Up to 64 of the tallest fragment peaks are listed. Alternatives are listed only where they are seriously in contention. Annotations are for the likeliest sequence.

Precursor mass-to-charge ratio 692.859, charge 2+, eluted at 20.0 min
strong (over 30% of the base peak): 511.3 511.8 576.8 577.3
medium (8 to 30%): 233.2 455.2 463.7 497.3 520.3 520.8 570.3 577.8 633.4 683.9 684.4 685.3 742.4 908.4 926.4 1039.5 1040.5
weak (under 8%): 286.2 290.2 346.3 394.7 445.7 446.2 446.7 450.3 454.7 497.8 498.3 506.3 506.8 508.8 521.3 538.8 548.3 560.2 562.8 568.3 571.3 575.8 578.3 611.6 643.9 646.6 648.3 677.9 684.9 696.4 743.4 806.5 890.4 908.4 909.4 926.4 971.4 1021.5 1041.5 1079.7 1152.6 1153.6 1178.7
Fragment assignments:
ion	m/z
y2 +IT	233.2
y3 +L	346.3
b5	570.3
b6 +D	685.3
b7 +G	742.4
b9 +PS	926.4
b9^2	463.7
b10 +I	1039.5
b10^2	520.3
b11 +L	1152.6
b11^2	576.8
b12^2 +I	633.4
b9-H2O	908.4
b10-H2O	1021.5
b10-H2O^2	511.3
prec-H2O^2	683.9
b5+i	571.3
b7+i	743.4
b9-H2O+i	909.4
b10+i	1040.5
b11+i	1153.6
Proposed sequence: HFEGVDGPSILIT (0.99)
Modified residues: none | Chemical formula: C63H97N15O20 | Bonds covered: 7 of 12 | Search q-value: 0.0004 | Cleavage: one end was not made by the enzyme | Order not shown by the fragments: H1-V5, P8-S9

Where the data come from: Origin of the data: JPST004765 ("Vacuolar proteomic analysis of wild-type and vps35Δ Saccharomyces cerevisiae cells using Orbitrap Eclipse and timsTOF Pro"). The analysed material came from Saccharomyces cerevisiae. The peptides come from proteins digested with trypsin. Fragments were measured at unit resolution, so match them within 0.5 m/z.